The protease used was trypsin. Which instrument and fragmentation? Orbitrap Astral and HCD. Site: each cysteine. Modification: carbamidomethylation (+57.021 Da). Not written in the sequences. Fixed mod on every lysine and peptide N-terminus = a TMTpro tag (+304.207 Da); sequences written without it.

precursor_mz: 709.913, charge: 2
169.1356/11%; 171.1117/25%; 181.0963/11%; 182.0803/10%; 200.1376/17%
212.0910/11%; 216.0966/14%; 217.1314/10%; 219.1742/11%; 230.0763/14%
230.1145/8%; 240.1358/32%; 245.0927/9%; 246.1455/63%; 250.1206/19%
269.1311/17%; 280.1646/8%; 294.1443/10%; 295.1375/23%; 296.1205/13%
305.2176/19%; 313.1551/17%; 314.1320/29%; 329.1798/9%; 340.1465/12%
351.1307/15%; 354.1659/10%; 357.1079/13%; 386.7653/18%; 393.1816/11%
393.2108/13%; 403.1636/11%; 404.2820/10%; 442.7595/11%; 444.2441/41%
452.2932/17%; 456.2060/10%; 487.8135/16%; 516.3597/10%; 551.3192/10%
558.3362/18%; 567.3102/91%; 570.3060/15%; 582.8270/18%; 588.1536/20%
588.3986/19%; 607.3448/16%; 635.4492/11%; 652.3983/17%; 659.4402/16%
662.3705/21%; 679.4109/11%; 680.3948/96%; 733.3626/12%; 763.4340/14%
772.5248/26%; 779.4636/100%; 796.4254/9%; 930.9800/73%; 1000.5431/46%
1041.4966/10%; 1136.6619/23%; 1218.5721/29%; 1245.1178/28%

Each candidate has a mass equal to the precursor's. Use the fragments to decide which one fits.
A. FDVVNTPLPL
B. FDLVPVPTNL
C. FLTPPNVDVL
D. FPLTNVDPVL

Final answer: B, FDLVPVPTNL. Looking at matched b and y ions, we get 1 for A, 5 for B, 0 for C and 0 for D.

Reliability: high
Labelled peaks:
* 779.46 = b4
* 680.39 = b3
* 567.31 = b2
* 246.15 = y2
* 444.24 = y4
* 305.22 = cleaved tag
* 652.40 = a3
* 329.18 = y3-H2O